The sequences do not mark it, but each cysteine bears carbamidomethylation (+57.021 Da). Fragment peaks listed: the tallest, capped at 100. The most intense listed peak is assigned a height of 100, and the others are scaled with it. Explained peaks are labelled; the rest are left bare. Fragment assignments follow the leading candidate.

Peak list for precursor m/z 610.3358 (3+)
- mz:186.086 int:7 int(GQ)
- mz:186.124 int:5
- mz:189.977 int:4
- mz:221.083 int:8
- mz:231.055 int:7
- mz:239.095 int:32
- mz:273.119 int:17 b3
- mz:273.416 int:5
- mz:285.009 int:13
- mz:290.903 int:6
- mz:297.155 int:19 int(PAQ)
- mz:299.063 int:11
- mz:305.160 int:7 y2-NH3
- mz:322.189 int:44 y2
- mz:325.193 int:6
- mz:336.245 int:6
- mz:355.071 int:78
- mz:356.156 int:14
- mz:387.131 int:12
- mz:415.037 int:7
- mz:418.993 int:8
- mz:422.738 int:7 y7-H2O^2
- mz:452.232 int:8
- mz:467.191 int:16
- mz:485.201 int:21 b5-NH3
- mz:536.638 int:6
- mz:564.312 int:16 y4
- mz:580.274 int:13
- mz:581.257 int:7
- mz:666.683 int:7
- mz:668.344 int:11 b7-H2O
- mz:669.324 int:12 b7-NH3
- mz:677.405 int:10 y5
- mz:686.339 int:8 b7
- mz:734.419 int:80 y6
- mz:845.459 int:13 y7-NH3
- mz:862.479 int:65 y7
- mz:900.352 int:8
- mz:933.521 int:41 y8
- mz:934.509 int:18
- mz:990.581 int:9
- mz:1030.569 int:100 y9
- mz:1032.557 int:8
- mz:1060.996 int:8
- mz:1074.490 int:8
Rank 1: QSGQTIALPAQGLIEFR [0.99]
Modified residues: none; Chemical formula: C81H133N23O25; Precursor mass error: +0.7 ppm; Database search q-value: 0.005

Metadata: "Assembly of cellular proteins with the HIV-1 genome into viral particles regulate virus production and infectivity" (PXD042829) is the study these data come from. Origin (species): Homo sapiens. Recorded for this sample: strain: Jurkat Flp-In T-REx; material: GFP-trap immunoprecipitate from cell lysate. Digestion enzyme: trypsin. Recorded on Q Exactive. Peaks come from MaxQuant's processed lists, in which most multiply charged fragments are given as 1+.